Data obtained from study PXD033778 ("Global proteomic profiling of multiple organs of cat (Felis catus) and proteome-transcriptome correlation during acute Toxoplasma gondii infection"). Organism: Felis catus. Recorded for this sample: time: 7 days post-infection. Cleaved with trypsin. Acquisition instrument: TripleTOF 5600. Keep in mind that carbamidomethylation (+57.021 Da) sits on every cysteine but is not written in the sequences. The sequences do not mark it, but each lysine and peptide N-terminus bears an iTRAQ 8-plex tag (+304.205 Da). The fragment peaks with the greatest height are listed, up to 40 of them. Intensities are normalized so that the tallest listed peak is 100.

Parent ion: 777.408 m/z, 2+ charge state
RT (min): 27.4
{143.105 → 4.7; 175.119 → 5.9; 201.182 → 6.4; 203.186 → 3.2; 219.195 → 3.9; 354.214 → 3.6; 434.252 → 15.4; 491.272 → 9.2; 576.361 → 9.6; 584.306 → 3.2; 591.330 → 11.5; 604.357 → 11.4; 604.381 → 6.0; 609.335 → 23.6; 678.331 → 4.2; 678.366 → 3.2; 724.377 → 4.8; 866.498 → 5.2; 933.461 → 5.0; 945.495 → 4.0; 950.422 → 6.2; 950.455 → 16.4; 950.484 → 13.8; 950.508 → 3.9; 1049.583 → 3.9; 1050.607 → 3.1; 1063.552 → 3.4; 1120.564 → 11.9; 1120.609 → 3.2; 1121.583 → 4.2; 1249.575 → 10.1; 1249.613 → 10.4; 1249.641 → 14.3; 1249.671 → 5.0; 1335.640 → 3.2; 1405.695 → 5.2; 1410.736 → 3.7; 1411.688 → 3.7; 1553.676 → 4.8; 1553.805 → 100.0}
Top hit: EGLPEDGTLYR
Confidence in the match: 99%
Modified residues: only the fixed ones
Share of listed intensity explained: 59%
Observed mass: 1552.801 Da
Labelled peaks:
175.12	y1
434.25	b1
491.27	b2
576.36	a3
591.33	y5-H2O
604.36	b3
609.34	y5
945.50	b6
950.46	y8
1063.55	y9
1120.56	y10
1553.81	parent